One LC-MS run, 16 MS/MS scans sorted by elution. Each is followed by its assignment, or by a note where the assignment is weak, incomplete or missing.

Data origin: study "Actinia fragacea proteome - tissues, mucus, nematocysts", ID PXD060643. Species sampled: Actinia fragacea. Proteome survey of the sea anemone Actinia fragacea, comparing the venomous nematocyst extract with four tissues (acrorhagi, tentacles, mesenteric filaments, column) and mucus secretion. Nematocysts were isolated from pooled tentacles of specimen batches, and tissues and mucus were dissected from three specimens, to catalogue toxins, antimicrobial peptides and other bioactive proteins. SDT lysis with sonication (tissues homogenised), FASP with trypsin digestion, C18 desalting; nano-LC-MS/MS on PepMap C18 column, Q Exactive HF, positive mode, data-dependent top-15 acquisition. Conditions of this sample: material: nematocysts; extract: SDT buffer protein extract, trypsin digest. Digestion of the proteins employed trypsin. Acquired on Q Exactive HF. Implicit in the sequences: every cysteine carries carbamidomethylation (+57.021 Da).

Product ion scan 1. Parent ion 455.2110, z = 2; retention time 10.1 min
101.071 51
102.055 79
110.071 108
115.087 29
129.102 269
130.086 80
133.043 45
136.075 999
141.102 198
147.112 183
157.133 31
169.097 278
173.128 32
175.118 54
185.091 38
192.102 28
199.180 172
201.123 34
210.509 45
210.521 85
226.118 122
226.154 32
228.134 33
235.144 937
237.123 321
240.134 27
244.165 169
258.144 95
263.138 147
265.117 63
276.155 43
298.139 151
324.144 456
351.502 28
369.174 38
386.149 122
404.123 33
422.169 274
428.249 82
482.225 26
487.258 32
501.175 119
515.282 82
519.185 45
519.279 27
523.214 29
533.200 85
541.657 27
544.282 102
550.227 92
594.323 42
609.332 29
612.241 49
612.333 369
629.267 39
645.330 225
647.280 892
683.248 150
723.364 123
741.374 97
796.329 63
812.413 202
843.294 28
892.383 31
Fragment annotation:
y1 +K: 147.112
y3 +CD: 422.169
y4 +Q: 550.227
y5 +P: 647.280
y5^2: 324.144
b2 +YV: 263.138
y1-H2O: 129.102
y1-NH3: 130.086
y4-NH3: 533.200
y5-H2O: 629.267
a2: 235.144
int. PQ: 226.118
int. PQC: 386.149
int. QCD: 404.123
int. PQCD: 501.175
Imm-Q: 101.071
Imm-C(cam): 133.043
Imm-Y: 136.075
First choice: YVPQCDK - 0.60
Precursor neutral mass: 908.407 Da

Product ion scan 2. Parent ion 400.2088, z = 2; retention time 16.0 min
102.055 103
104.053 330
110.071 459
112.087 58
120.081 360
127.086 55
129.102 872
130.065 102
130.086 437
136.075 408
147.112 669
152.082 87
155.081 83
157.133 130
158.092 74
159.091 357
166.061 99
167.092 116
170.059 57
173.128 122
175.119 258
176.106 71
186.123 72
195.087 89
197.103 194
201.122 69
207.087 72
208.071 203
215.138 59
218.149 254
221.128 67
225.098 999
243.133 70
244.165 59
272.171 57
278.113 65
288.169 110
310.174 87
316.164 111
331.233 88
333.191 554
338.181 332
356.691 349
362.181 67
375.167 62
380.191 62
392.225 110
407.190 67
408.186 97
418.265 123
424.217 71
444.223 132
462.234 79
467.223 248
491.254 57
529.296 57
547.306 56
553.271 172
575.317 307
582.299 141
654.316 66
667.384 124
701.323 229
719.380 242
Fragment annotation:
y1 +K: 147.112
y2 +A: 218.149
y4 +M[Oxidation]P: 462.234
y5 +L: 575.317
y5^2: 288.169
y6^2 +H: 356.691
b2 +SH: 225.098
b3 +L: 338.181
y1-H2O: 129.102
y1-NH3: 130.086
y2-NH3: 201.122
y4-H2O: 444.223
b2-H2O: 207.087
a2: 197.103
Imm-M: 104.053
Imm-H: 110.071
First choice: SHLM[Oxidation]PAK - 0.70
Precursor neutral mass: 798.403 Da

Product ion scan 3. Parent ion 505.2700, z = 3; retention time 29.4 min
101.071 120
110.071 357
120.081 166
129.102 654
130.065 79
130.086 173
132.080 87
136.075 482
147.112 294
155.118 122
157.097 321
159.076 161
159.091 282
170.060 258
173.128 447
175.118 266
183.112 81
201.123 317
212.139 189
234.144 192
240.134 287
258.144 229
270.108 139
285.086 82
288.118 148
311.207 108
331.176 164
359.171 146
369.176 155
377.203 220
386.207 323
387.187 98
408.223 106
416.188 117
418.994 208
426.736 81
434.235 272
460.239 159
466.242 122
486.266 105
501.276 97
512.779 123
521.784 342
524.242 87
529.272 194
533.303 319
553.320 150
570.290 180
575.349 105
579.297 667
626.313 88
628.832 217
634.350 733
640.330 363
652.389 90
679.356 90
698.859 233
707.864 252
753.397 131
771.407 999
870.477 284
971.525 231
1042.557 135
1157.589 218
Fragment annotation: none made
First choice: no confident match
Precursor neutral mass: 1512.788 Da

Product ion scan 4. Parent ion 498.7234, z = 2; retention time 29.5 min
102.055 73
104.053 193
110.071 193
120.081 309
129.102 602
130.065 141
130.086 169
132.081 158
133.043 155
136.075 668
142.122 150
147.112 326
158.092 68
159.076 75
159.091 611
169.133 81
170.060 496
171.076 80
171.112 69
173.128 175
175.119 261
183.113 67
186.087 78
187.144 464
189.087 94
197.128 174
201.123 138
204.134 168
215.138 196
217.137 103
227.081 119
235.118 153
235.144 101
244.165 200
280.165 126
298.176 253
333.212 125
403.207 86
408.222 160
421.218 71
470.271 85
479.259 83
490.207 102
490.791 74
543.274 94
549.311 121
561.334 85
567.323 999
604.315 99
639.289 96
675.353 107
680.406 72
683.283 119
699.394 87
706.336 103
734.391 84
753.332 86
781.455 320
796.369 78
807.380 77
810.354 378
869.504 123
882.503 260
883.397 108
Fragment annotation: none made
First choice: unidentified
Precursor neutral mass: 995.432 Da

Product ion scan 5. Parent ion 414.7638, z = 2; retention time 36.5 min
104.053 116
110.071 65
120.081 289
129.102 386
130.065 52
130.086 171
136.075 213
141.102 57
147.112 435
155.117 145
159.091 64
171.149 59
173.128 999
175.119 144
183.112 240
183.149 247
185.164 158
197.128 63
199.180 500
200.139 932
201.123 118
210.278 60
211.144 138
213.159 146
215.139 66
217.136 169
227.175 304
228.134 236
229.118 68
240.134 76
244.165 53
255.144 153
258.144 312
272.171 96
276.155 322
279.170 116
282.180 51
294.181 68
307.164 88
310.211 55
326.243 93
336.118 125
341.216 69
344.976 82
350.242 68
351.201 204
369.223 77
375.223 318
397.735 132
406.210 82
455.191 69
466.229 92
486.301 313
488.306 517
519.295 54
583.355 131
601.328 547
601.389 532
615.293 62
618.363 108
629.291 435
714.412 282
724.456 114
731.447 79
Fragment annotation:
y1 +K: 147.112
y2 +E: 276.155
y3 +V: 375.223
y4 +L: 488.306
y5 +I: 601.389
b2 +NL: 228.134
b3 +I: 341.216
y1-H2O: 129.102
y1-NH3: 130.086
y2-H2O: 258.144
a2: 200.139
int. ILV: 326.243
First choice: NLILVEK - 0.85
Bonds covered: 5 of 6
From protein: Eukaryotic translation initiation factor 4 gamma 2 (LOC116289948, A0A6P8HAW6)
Precursor neutral mass: 827.513 Da

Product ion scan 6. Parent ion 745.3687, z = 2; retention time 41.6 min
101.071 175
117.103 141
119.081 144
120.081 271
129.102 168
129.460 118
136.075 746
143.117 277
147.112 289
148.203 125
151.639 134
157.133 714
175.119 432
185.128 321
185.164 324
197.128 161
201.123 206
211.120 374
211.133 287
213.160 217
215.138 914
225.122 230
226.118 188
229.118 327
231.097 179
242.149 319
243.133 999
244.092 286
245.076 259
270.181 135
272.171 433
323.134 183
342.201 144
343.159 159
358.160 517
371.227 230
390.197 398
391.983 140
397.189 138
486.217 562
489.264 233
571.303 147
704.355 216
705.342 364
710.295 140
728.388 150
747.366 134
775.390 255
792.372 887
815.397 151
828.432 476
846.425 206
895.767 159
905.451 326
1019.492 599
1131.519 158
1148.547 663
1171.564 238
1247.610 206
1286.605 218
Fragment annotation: none made
First choice: unknown
Precursor neutral mass: 1488.723 Da

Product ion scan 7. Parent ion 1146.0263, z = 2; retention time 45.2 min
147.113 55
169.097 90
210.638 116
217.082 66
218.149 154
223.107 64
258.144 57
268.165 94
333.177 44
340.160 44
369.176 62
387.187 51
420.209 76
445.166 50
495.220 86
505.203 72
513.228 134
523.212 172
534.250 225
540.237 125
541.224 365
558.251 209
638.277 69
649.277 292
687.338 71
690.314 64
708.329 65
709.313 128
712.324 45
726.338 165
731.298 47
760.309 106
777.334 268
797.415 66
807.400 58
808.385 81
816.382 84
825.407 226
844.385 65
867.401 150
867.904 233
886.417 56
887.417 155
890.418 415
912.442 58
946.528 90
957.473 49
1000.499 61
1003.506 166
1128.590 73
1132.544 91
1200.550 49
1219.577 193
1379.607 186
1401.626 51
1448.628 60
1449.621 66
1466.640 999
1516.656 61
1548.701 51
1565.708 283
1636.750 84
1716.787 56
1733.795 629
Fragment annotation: none made
First choice: no reliable match
Precursor neutral mass: 2290.038 Da

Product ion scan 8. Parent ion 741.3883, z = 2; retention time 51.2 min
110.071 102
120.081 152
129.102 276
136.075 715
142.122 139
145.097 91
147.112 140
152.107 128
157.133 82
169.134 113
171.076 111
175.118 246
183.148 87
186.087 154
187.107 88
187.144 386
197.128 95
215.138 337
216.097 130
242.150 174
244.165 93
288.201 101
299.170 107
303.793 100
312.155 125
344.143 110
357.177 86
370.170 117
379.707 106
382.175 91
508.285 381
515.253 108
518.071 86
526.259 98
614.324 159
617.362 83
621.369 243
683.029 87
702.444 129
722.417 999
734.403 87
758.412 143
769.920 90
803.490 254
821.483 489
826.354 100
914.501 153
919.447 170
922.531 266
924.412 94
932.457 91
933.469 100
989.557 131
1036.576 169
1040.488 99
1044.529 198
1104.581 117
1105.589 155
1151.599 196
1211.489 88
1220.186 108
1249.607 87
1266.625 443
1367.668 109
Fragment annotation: none made
First choice: unknown
Precursor neutral mass: 1480.762 Da

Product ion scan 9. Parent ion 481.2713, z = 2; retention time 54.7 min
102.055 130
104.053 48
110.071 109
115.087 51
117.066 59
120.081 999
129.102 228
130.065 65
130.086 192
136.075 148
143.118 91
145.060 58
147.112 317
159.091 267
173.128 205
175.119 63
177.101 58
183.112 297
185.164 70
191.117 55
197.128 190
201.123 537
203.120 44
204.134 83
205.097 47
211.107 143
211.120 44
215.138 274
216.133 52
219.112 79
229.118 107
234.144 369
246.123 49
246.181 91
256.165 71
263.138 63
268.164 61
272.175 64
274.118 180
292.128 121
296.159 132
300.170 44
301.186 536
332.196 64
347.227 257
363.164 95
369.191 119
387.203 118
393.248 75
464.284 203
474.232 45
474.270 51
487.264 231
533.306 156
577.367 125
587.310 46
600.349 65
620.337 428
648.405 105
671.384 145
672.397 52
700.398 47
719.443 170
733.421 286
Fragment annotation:
y1 +K: 147.112
y2 +S: 234.144
y3 +L: 347.227
y4 +W: 533.306
y5 +S: 620.337
y6 +L: 733.421
b2 +EV: 229.118
y1-H2O: 129.102
y1-NH3: 130.086
y2-H2O: 216.133
b2-H2O: 211.107
a1: 102.055
a2: 201.123
int. LSW-H2O: 369.191
int. LSW: 387.203
int. SWLS: 474.232
Imm-W: 159.091
First choice: EVLSWLSK - 0.98
Bonds covered: 6 of 7
From protein: Dystrophin-like (LOC116295253, A0A6P8HTY3)
Precursor neutral mass: 960.528 Da
Looks chimeric with: SGFAIWPGK/2 at m/z 481.76, with b2 145.060, y2 204.134, b3 292.128, y3 301.186, b4 363.164, y4 487.264, y5 600.349, y6 671.384

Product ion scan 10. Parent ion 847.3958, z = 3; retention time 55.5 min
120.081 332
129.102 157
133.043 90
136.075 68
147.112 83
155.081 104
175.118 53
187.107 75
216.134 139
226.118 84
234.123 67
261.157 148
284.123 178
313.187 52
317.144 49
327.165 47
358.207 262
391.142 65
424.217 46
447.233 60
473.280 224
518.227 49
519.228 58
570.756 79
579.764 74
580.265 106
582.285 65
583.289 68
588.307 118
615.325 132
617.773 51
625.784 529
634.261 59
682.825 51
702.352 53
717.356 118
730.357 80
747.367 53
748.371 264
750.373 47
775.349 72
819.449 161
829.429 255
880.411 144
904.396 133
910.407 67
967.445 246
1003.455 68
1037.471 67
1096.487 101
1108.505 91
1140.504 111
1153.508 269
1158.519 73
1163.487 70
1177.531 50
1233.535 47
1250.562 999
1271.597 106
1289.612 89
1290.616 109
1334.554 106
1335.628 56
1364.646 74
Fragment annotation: none made
First choice: no confident match
Precursor neutral mass: 2539.166 Da

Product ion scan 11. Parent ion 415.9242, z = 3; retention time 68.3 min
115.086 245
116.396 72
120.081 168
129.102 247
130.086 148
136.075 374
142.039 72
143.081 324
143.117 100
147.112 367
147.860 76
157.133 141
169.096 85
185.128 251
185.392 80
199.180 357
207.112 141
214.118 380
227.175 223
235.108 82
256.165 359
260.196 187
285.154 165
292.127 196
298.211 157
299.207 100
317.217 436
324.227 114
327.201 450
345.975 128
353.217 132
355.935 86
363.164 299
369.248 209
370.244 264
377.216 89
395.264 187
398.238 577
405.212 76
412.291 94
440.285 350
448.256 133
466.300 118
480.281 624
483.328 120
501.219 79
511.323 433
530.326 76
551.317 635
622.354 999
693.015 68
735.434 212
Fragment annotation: none made
First choice: unassigned
Precursor neutral mass: 1244.751 Da

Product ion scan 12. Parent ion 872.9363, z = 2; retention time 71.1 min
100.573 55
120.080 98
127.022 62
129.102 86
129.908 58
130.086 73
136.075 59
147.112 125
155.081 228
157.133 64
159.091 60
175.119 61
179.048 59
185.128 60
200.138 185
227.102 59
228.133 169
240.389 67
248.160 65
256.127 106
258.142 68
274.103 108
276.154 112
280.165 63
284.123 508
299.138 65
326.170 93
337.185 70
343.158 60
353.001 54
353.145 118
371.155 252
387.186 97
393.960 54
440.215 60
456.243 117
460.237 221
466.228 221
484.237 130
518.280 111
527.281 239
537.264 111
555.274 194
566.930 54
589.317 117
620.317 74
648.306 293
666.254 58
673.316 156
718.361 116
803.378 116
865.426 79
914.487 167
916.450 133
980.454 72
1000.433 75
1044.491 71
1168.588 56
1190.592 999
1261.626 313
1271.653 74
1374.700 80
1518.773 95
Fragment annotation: none made
First choice: unassigned
Precursor neutral mass: 1743.858 Da

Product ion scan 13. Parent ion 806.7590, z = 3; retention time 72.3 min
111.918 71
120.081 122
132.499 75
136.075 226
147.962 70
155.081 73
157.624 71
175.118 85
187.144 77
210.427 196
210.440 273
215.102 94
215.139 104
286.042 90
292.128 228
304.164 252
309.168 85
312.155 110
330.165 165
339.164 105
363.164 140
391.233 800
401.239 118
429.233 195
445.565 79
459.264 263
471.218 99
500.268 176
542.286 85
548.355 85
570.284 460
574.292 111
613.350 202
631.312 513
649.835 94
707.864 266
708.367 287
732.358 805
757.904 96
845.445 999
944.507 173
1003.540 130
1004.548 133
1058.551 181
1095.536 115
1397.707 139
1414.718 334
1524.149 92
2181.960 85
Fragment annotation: none made
First choice: unknown
Precursor neutral mass: 2417.255 Da

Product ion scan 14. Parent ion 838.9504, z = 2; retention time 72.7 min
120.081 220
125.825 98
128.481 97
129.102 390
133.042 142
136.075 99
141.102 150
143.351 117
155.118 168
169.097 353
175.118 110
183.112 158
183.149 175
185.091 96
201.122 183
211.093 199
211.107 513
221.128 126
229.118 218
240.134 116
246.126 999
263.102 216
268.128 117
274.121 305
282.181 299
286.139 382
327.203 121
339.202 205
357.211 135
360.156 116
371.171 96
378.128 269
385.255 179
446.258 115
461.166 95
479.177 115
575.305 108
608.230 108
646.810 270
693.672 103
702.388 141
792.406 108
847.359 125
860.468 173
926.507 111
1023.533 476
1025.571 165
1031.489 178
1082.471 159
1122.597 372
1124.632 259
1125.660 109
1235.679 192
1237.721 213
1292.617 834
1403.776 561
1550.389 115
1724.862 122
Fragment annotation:
y7: 860.468
y8 +Y: 1023.533
y9 +V: 1122.597
y10 +L: 1235.679
y12 +PA: 1403.776
y12^2: 702.388
b2 +CL: 274.121
b3 +P: 371.171
y1-H2O: 129.102
a1: 133.042
a2: 246.126
int. LPA: 282.181
Imm-Y: 136.075
First choice: CLPALVYTQEELLK - 0.90
Bonds covered: 6 of 13
From protein: Poly(U)-binding-splicing factor PUF60-like isoform X1 (LOC116308966, A0A6P8JGD9)
Precursor neutral mass: 1675.886 Da

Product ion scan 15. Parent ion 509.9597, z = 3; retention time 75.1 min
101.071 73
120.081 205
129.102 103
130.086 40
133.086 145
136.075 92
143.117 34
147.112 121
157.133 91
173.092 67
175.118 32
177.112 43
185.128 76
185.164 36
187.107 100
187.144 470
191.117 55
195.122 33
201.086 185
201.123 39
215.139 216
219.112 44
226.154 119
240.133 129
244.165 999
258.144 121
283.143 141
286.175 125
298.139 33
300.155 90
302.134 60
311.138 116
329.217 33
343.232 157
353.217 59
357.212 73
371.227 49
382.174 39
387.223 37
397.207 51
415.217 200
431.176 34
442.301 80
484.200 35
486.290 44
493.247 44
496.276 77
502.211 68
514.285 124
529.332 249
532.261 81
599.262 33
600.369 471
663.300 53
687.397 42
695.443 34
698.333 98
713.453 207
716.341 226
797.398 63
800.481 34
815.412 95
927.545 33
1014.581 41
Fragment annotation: none made
First choice: no peptide assigned
Precursor neutral mass: 1526.857 Da

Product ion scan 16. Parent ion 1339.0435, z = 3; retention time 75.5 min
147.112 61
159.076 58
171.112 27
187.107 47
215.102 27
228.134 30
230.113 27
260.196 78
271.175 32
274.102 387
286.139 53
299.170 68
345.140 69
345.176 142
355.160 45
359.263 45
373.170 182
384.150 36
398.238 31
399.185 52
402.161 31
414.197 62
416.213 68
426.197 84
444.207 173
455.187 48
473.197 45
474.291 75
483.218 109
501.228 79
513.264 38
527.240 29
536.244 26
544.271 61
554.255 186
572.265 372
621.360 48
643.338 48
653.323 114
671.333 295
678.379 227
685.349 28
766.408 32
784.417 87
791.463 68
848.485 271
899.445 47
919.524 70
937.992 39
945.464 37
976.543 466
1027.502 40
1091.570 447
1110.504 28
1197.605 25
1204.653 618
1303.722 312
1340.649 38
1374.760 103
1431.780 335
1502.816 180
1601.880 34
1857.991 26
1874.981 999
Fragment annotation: none made
First choice: none found
Precursor neutral mass: 4014.109 Da